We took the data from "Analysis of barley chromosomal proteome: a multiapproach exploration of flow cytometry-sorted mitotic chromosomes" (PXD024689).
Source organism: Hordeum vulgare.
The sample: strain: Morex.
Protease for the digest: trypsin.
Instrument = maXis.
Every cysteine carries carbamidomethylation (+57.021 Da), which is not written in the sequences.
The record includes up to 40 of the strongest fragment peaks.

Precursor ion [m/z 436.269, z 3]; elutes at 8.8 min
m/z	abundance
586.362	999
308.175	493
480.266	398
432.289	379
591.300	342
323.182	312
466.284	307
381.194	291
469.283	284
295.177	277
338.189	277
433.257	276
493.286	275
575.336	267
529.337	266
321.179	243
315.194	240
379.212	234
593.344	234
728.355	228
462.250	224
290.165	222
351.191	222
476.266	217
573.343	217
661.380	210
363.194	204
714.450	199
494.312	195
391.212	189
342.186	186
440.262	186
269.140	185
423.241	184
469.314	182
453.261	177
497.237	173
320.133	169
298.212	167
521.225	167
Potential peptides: {"VAHATLKGPSVVK": "99%"}
Modified residues: none; Chemical formula: C59H103N17O16; Matched intensity: 42%; Protein: Cytochrome c oxidase subunit 5C (COX5C, Q42841); Residues: 6-18
Annotation:
290.165: b3-H2O
308.175: b3
379.212: b4
381.194: int(AHAT)
423.241: int(HATL)
432.289: y4
462.250: b5-H2O
480.266: b5
529.337: y5
575.336: b6-H2O
586.362: y6
593.344: b6
714.450: y7